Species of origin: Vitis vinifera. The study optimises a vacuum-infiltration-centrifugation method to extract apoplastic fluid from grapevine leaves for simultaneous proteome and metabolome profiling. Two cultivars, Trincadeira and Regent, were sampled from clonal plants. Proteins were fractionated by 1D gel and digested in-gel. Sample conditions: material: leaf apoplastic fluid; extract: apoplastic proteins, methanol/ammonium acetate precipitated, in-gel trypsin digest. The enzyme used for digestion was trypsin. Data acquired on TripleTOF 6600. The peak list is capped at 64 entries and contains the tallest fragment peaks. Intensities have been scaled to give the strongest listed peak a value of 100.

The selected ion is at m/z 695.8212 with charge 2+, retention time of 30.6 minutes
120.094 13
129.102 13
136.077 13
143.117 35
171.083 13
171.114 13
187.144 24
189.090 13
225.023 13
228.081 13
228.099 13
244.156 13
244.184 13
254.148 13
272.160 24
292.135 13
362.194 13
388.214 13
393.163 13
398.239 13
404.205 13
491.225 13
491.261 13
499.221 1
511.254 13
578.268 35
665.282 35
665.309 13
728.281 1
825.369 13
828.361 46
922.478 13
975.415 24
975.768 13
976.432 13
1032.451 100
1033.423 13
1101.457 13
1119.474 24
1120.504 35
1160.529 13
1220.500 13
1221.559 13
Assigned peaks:
y1-H2O: 129.10
immonium Y: 136.08
a2: 143.12
b2: 171.11
internal TS: 189.09
y2: 244.16
b3-H2O: 254.15
b3: 272.16
y3: 404.21
y4: 491.23
y5: 578.27
y6: 665.28
y7: 828.36
y8: 975.42
y8 isotope: 976.43
y9: 1032.45
y10-H2O: 1101.46
y10: 1119.47
y11: 1220.50
Top candidate: GLTSGFYSSSC(+57.02)PK (confidence 0.99)
Modifications: carbamidomethylation on C11
Elemental formula: C60H91N15O21S
Share of listed intensity explained: 59%
Bond coverage: 10 of 12
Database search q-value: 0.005
Specificity: one end was not made by the enzyme